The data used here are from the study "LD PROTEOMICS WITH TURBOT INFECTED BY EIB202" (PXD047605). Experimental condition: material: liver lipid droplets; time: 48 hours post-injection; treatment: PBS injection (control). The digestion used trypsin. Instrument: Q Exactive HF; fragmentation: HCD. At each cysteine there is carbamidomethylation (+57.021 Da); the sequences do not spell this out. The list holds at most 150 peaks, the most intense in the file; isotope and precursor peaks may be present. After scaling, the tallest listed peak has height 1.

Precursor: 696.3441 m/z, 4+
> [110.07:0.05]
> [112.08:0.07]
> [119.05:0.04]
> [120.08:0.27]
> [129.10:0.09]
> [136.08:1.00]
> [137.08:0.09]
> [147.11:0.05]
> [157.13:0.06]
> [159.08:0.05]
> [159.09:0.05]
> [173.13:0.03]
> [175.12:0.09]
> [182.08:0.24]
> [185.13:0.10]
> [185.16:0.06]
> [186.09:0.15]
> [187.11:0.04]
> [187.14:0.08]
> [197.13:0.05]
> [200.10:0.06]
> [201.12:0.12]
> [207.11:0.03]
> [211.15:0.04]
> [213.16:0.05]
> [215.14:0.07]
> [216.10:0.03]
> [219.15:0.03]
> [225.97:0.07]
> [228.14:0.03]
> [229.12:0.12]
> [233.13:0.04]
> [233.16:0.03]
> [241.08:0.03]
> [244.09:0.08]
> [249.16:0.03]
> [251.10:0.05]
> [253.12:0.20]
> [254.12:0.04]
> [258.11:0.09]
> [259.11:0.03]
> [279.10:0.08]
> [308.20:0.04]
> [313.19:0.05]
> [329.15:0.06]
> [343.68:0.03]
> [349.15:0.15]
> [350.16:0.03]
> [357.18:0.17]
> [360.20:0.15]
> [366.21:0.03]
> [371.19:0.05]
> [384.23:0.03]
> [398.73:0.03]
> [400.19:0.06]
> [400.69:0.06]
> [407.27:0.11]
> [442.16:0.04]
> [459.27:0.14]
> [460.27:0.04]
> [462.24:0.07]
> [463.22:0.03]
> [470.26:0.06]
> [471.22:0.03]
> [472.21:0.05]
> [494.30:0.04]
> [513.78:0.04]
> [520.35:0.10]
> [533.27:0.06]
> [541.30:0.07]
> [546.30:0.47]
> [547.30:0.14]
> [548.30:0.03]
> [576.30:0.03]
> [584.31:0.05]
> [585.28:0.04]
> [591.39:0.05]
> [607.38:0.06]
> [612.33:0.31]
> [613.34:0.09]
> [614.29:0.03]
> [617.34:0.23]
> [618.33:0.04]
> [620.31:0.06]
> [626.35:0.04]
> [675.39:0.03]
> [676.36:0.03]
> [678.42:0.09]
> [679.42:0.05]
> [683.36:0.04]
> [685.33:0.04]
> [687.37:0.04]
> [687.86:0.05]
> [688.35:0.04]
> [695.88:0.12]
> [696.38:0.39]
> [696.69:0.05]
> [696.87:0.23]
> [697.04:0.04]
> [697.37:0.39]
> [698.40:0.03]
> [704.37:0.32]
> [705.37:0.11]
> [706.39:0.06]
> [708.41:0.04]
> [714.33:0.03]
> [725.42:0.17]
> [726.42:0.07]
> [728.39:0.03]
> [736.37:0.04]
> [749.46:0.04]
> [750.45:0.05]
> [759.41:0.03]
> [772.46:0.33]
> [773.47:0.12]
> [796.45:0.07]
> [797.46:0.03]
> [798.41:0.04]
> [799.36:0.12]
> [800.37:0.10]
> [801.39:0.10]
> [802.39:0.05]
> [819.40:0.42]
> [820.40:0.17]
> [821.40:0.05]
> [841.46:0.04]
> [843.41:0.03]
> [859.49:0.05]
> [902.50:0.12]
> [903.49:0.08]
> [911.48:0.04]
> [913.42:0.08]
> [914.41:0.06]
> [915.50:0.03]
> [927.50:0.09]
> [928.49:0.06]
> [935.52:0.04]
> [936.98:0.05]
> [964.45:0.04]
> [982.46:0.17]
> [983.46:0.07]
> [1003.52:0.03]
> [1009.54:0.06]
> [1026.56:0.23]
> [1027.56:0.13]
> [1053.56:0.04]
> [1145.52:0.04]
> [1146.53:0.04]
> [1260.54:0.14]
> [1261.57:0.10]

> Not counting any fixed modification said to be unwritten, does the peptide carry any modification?
Nope.

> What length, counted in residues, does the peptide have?
It has 25 residues.

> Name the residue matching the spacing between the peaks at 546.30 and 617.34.
Here the gap is 71.04, a match for alanine (A) with its residue mass of 71.04.

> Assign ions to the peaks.
175.12 y(1)
360.20 y(3)
459.27 y(4)
546.30 y(5)
617.34 y(6)
704.37 y(7)
819.40 y(8)
982.46 y(9)
1145.52 y(10)
1260.54 y(11)
229.12 b(2)
357.18 b(3)
470.26 b(4)
541.30 b(5)
612.33 b(6)
725.42 b(7)
796.45 b(8)
1053.56 b(10)
343.68 y(7)-H2O²⁺
801.39 y(8)-H2O
964.45 y(9)-H2O
708.41 b(7)-NH3
201.12 a(2)
157.13 int IA-CO
159.08 int SA
185.13 int IA
186.09 int NA
187.11 int SV
200.10 int AQ
216.10 int NE-CO
228.14 int LN
244.09 int NE
251.10 int DY-CO
258.11 int EQ
279.10 int DY
313.19 int QIA
329.15 int AQE
371.19 int EQI
442.16 int DYY
136.08 imm. Y
137.08 imm. Y 13C
259.11 int EQ 13C
460.27 y(4) 13C
547.30 y(5) 13C
548.30 y(5) 13C2
613.34 b(6) 13C
705.37 y(7) 13C
726.42 b(7) 13C
797.46 b(8) 13C
820.40 y(8) 13C
821.40 y(8) 13C2
983.46 y(9) 13C
1146.53 y(10) 13C

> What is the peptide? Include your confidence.
1. VEQIAAIAQELNELDYYDSASVNAR [confident, 99%]

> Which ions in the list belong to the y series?
y1, y3, y4, y5, y6, y7, y8, y9, y10 and y11.

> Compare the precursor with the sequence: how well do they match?
The error is +0.6 ppm relative to the theoretical m/z of 696.3437.

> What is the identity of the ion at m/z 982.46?
That peak, m/z 982.46, is y(9): the last 9 residues (YDSASVNAR), charge 1+.